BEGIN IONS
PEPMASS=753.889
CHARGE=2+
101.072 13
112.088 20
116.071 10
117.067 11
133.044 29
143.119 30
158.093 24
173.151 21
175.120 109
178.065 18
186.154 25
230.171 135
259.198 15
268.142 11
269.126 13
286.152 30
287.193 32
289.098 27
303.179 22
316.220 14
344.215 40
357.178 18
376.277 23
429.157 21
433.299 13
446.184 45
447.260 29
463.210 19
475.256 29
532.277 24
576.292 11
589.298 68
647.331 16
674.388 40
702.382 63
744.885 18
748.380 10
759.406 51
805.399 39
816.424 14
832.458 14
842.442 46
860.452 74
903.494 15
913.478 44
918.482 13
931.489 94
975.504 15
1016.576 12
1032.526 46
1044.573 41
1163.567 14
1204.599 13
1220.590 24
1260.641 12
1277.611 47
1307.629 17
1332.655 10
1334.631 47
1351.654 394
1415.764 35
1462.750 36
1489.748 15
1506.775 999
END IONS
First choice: [TMT6plex]-GGMGGIGTAIC[Carbamidomethyl]QR
Match confidence: 99%
Mods: a TMT 6/10/11-plex tag on the N-terminus and carbamidomethylation on C11 | Theoretical neutral mass: 1505.7646 Da | Explained intensity: 74% | Backbone bonds with an ion: 12 of 12 | Protein's organism: Cupriavidus necator | Observed mass: 1505.763 Da | Specificity: one end was not made by the enzyme
Matched peaks:
175.120  y1
303.179  y2
463.210  y3
576.292  y4
647.331  y5
748.380  y6
805.399  y7
918.482  y8
975.504  y9
1032.526  y10
1163.567  y11
1220.590  y12
287.193  b1
344.215  b2
475.256  b3
532.277  b4
589.298  b5
702.382  b6
759.406  b7
860.452  b8
931.489  b9
1044.573  b10
1204.599  b11
1332.655  b12
158.093  y1-NH3
286.152  y2-NH3
446.184  y3-NH3
842.442  b8-H2O
913.478  b9-H2O
259.198  a1
316.220  a2
447.260  a3
674.388  a6
832.458  a8
903.494  a9
1016.576  a10
744.885  p-H2O(2+)
1506.775  p
101.072  imm. Q
112.088  imm. R-NH3
133.044  imm. C(cam)
230.171  cleaved tag

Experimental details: Taxon: Cupriavidus necator H16. Experimental condition: strain: H16; material: cells. Protease: trypsin. Which instrument? Q Exactive. Processing: isotope clusters collapsed and converted to charge 1; other peaks left as measured.